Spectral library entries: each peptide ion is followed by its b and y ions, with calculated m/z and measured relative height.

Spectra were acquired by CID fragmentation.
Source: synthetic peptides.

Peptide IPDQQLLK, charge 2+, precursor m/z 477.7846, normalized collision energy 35
<pre>
147.1128=20 [y1];
211.1441=20 [b2];
260.1969=20 [y2];
421.2425=1000 [y7^2+];
582.2882=10 [b5];
629.3981=20 [y5];
695.3723=30 [b6];
744.4250=90 [y6];
808.4564=40 [b7];
841.4778=140 [y7]
</pre>

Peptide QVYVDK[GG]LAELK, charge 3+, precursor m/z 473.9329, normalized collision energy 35
<pre>
147.1128=60 [y1];
228.1343=50 [b2];
230.6419=10 [y4^2+];
260.1969=490 [y2];
287.1840=40 [y5^2+];
389.2395=280 [y3];
391.1976=30 [b3];
408.2529=430 [y6^2+];
424.2191=100 [b6^2+];
460.2766=1000 [y4];
465.7664=350 [y7^2+];
490.2660=20 [b4];
515.3006=130 [y8^2+];
516.2797=80 [b8^2+];
573.3607=480 [y5];
580.8010=120 [b9^2+];
596.8323=480 [y9^2+];
605.2930=110 [b5];
637.3430=50 [b10^2+];
646.3665=40 [y10^2+];
815.4985=20 [y6]
</pre>

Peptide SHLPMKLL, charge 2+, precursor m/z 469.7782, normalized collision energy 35
<pre>
225.0982=650 [b2];
245.1860=130 [y2];
338.1823=940 [b3];
347.6889=30 [b6^2+];
357.7328=20 [y6^2+];
373.2809=60 [y3];
404.2309=680 [b7^2+];
426.2622=60 [y7^2+];
504.3214=20 [y4];
566.2755=80 [b5];
601.3742=1000 [y5];
694.3705=160 [b6];
714.4583=510 [y6];
807.4545=50 [b7]
</pre>

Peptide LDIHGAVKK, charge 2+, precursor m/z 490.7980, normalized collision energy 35
<pre>
147.1128=50 [y1];
229.1183=40 [b2];
275.2078=30 [y2];
320.2005=100 [y6^2+];
342.2024=10 [b3];
374.2762=30 [y3];
376.7425=1000 [y7^2+];
417.7452=30 [b8^2+];
434.2560=150 [y8^2+];
445.3133=30 [y4];
479.2613=130 [b4];
502.3347=260 [y5];
536.2827=30 [b5];
607.3198=90 [b6];
639.3937=240 [y6];
706.3882=240 [b7];
752.4777=80 [y7];
834.4832=240 [b8];
867.5047=20 [y8]
</pre>

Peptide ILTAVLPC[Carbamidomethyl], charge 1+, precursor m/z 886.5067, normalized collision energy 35
<pre>
276.1013=80 [y2];
389.1853=120 [y3];
399.2602=30 [b4];
498.3286=300 [b5];
611.4127=1000 [b6];
660.3385=20 [y6];
708.4655=30 [b7];
773.4226=60 [y7]
</pre>

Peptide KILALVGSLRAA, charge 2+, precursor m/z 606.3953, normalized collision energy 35
<pre>
242.1863=50 [b2];
317.1932=60 [y3];
319.7336=20 [b6^2+];
337.2032=60 [y7^2+];
355.2704=80 [b3];
426.3075=130 [b4];
430.2773=70 [y4];
485.8058=10 [y10^2+];
517.3093=230 [y5];
526.3530=560 [b10^2+];
539.3915=380 [b5];
542.3478=30 [y11^2+];
561.8715=230 [b11^2+];
574.3307=1000 [y6];
638.4600=500 [b6];
673.3992=760 [y7];
695.4814=130 [b7];
782.5134=50 [b8];
786.4832=520 [y8];
857.5203=430 [y9];
895.5975=50 [b9];
970.6044=710 [y10];
1083.6885=320 [y11]
</pre>

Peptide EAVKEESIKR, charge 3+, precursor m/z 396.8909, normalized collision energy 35
<pre>
252.1686=1000 [y4^2+];
316.6899=1000 [y5^2+];
445.2587=333 [y7^2+];
494.7929=667 [y8^2+]
</pre>

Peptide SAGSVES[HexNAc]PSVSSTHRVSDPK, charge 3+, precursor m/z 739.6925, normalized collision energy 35
<pre>
244.1656=130 [y2];
273.1501=10 [y5^2+];
303.1299=30 [b4];
402.1983=20 [b5];
470.2540=10 [y8^2+];
513.7700=40 [y9^2+];
531.2409=20 [b6];
650.3362=20 [y12^2+];
698.8626=40 [y13^2+];
701.3940=20 [y6];
843.9183=230 [y14^2+];
886.4265=170 [b16^2+];
908.4396=470 [y15^2+];
929.9425=20 [b17^2+];
957.9738=130 [y16^2+];
987.4560=1000 [b18^2+];
1001.4898=70 [y17^2+];
1030.0005=120 [y18^2+];
1771.8457=10 [b16]
</pre>

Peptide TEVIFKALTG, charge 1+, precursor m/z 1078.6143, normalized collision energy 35
<pre>
330.1660=20 [b3];
443.2500=70 [b4];
489.3031=60 [y5];
590.3184=160 [b5];
636.3715=70 [y6];
718.4134=90 [b6];
749.4556=30 [y7];
789.4505=590 [b7];
848.5240=50 [y8];
902.5346=1000 [b8];
1003.5823=970 [b9]
</pre>

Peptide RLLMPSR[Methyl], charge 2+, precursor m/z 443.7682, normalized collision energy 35
<pre>
189.1346=700 [y1];
252.6336=10 [y4^2+];
257.6621=20 [b4^2+];
270.1924=70 [b2];
276.1666=20 [y2];
306.1885=10 [b5^2+];
349.7045=10 [b6^2+];
365.7177=60 [y6^2+];
373.2194=330 [y3];
383.2765=170 [b3];
504.2599=280 [y4];
514.3170=890 [b4];
611.3698=50 [b5];
617.3439=750 [y5];
698.4018=1000 [b6];
730.4280=910 [y6]
</pre>